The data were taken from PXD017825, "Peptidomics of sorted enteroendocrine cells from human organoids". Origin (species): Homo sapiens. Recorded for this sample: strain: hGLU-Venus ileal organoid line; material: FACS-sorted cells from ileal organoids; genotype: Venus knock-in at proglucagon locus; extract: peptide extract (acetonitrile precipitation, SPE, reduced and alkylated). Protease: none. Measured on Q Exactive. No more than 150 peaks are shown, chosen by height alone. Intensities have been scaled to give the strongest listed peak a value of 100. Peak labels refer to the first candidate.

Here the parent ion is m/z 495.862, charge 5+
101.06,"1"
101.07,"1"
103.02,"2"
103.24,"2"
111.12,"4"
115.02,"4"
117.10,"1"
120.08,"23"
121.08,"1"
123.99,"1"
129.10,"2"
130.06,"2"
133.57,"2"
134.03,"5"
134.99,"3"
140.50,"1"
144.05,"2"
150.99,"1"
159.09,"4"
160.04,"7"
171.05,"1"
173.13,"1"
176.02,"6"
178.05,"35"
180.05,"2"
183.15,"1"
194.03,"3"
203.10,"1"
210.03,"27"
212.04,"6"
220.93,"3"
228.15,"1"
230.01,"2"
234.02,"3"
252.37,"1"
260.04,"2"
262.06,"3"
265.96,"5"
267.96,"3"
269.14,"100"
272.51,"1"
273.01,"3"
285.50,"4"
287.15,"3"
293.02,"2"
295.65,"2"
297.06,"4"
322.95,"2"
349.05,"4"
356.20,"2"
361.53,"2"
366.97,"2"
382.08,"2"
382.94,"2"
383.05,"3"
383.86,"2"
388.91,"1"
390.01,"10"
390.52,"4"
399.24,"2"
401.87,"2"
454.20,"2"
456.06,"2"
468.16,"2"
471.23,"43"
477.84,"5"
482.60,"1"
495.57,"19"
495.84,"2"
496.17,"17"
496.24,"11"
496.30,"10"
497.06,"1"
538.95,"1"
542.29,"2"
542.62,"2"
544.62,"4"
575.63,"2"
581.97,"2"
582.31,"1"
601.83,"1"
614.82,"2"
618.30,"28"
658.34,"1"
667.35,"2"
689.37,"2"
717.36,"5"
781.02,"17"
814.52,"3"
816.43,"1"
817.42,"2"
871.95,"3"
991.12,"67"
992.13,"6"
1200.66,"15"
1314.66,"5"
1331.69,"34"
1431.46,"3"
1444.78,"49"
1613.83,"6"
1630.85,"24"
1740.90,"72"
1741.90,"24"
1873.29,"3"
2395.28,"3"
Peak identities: 1200.66 is y10, 1331.69 is y11 +M, 1444.78 is y12 +L, 1630.85 is y13 +W, 228.15 is b2 +RA, 356.20 is b3 +Q, 471.23 is b4 +D, 618.30 is b5 +F, 717.36 is b6 +V, 1314.66 is y11-NH3, 1613.83 is y13-NH3, 1740.90 is y14-H2O, 454.20 is b4-NH3, 689.37 is a6, 399.24 is KRN internal, 101.07 is Imm-Q, 120.08 is Imm-F, 159.09 is Imm-W, 121.08 is Imm-F 13C, 1741.90 is y14-H2O 13C
Candidate sequences:
1) RAQDFVQWLMNTKRNRNNIA (strong, 90%)
Theoretical neutral mass: 2474.2713 Da
Intensity explained: 41%
Bonds covered: 9 of 19
Protein match: Pro-glucagon (GCG, P01275)
Measured neutral mass: 2474.274 Da
Residues the ladder does not order: R1-A2, N11-A20